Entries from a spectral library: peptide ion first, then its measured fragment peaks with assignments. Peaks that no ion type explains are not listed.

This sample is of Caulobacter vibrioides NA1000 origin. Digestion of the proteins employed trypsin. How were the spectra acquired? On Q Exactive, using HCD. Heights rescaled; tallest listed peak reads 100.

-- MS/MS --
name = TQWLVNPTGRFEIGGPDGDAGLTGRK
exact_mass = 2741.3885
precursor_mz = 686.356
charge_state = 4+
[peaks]
230.113/100 <b2>
1001.011/68 <y20(2+)>
272.175/45 <int. WL-28>
300.170/45 <int. WL>
1058.033/44 <y21(2+)>
667.675/38 <y20(3+)>
1107.567/34 <y22(2+)>
416.192/31 <b3>
702.426/31 <y7>
631.388/29 <y6>
705.690/29 <y21(3+)>
874.472/24 <y9>
543.780/23 <y11(2+)>
461.282/22 <y4>
1200.603/18 <y13>
437.740/17 <y9(2+)>
600.802/16 <y13(2+)>
738.712/16 <y22(3+)>
572.290/15 <y12(2+)>
529.277/14 <b4>
351.716/13 <y7(2+)>
657.344/13 <y14(2+)>
992.505/12 <y20-17(2+)>
213.086/11 <b2-17>
212.103/10 <b2-18>
Est. probability: 99%